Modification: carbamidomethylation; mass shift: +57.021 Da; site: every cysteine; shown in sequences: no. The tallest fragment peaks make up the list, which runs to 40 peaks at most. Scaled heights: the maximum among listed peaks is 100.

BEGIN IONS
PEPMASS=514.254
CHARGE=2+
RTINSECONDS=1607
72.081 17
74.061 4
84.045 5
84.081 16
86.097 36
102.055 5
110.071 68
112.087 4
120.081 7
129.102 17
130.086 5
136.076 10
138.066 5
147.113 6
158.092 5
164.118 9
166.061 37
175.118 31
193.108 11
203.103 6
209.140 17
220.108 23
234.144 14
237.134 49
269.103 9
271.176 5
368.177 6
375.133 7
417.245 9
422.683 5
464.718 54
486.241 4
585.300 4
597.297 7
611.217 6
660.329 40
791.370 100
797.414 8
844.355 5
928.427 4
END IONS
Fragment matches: 175.118: y1, 417.245: y3, 660.329: y5, 791.370: y6, 928.427: y7, 464.718: y7^2+, 237.134: b2, 368.177: b3, 158.092: y1-NH3, 209.140: a2, 375.133: MNE internal, 72.081: Imm-V, 84.045: Imm-E-H2O, 86.097: Imm-L/I, 102.055: Imm-E, 110.071: Imm-H, 112.087: Imm-R-NH3
First choice: VHMNELER
Estimated confidence: high
Competing matches: none found
Chemical formula: C42H70N14O14S; Calculated monoisotopic mass: 1026.4917 Da; Explained intensity: 67%; Bond coverage: 5 of 7; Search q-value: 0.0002; From protein: F-actin cross-linking protein (MEDL_7186, A0A8S3Q5J1); Taxon: Mytilus edulis; Measured neutral mass: 1026.493 Da; Stretches of unproven order: N4-E5, L6-E7

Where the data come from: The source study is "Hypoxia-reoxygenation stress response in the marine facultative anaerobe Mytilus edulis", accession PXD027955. The sample under study is from Mytilus edulis. The sample: material: digestive gland mitochondria; extract: phosphoprotein enrichment; treatment: normoxic control. Cleaved with trypsin. Recorded on Q Exactive.